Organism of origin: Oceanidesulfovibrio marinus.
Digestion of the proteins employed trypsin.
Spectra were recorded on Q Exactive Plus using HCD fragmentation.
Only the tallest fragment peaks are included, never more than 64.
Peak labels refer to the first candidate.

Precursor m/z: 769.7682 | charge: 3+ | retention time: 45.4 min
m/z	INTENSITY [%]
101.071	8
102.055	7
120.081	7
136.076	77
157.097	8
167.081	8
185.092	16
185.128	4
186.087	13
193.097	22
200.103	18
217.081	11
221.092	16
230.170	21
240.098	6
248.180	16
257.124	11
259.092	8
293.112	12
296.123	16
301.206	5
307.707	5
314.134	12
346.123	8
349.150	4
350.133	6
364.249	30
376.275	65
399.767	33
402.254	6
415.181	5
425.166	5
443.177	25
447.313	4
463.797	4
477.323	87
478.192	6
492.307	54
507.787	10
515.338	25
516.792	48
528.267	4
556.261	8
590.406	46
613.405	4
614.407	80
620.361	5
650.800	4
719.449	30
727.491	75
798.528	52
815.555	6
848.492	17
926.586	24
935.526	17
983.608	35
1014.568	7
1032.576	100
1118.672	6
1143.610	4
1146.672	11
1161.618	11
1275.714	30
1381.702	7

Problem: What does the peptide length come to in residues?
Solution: It contains 17 residues.

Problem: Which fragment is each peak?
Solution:
376.28  y1 +K(+229.16)
477.32  y2 +T
590.41  y3 +L
719.45  y4 +E
848.49  y5 +E
935.53  y6 +S
1032.58  y7 +P
516.79  y7++
1161.62  y8 +E
1381.70  y10 +GY
301.21  b1 +(+229.16)-A
402.25  b2 +T
515.34  b3 +L
614.41  b4 +V
727.49  b5 +L
798.53  b6 +A
926.59  b7 +Q
983.61  b8 +G
1146.67  b9 +Y
1275.71  b10 +E
1014.57  y7-H2O
507.79  y7-H2O++
1143.61  y8-H2O
1118.67  a9
157.10  internal PS-CO
167.08  internal PS-H2O
185.09  internal PS
185.13  internal LA
186.09  internal QG
193.10  internal GY-CO
200.10  internal AQ
217.08  internal SE
221.09  internal GY
257.12  internal AQG
259.09  internal EE
293.11  internal YE
296.12  internal EPS-H2O
314.13  internal EPS
346.12  internal SEE
349.15  internal QGY
350.13  internal GYE
443.18  internal EPSE
478.19  internal QGYE
556.26  internal PSEEL
101.07  Q immonium
102.06  E immonium
136.08  Y immonium
230.17  intact tag

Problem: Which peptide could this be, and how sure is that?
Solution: (+229.16)-ATLVLAQGYEPSEELTK(+229.16) [99%]